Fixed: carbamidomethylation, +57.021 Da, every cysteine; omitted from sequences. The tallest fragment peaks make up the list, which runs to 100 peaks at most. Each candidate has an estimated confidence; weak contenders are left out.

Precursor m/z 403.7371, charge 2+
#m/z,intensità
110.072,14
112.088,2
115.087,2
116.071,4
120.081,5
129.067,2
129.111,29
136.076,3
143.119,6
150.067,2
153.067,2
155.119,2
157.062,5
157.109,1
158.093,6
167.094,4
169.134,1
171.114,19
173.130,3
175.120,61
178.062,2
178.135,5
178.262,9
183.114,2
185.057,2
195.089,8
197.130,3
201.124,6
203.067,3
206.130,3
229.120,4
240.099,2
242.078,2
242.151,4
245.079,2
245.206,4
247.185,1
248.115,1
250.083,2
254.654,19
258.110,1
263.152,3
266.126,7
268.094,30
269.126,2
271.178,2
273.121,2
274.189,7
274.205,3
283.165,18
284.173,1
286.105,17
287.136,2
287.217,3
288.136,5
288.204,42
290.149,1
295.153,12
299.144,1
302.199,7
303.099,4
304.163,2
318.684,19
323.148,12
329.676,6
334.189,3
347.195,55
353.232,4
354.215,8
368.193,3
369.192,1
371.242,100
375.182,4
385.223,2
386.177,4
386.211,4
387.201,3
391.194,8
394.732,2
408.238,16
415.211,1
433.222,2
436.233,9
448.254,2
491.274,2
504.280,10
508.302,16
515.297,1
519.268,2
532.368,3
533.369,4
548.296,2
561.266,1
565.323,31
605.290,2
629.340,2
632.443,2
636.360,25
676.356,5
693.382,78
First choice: LGAGHPVR
ID confidence: high, 99%
Monoisotopic mass: 805.4559 Da
Explained intensity: 64%
Bonds covered: 7 of 7
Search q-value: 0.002
Taxon: Rhizobium etli
Observed mass: 805.460 Da
Peptide ends: one end was not made by the enzyme
Residues whose order the peaks leave open: none
Peak identities: y1 = 175.120, y2 = 274.189, y3 = 371.242, y4 = 508.302, y4++ = 254.654, y5 = 565.323, y5++ = 283.165, y6 = 636.360, y6++ = 318.684, y7 = 693.382, y7++ = 347.195, b2 = 171.114, b3 = 242.151, b5 = 436.233, y1-H2O = 157.109, y1-NH3 = 158.093, y3-H2O = 353.232, y3-NH3 = 354.215, y4-NH3 = 491.274, y5-NH3 = 548.296, y7-NH3 = 676.356, a2 = 143.119, a5 = 408.238, precursor-H2O++ = 394.732, GA internal = 129.067, GH-CO internal = 167.094, PV-CO internal = 169.134, GH internal = 195.089, PV internal = 197.130, AGH internal = 266.126, GAGH internal = 323.148, HPV internal = 334.189, immonium H = 110.072, immonium R-NH3 = 112.088

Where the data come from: The origin of the sample is Rhizobium etli CFN 42. Cleaved with trypsin. How were the spectra acquired? On LTQ, using HCD.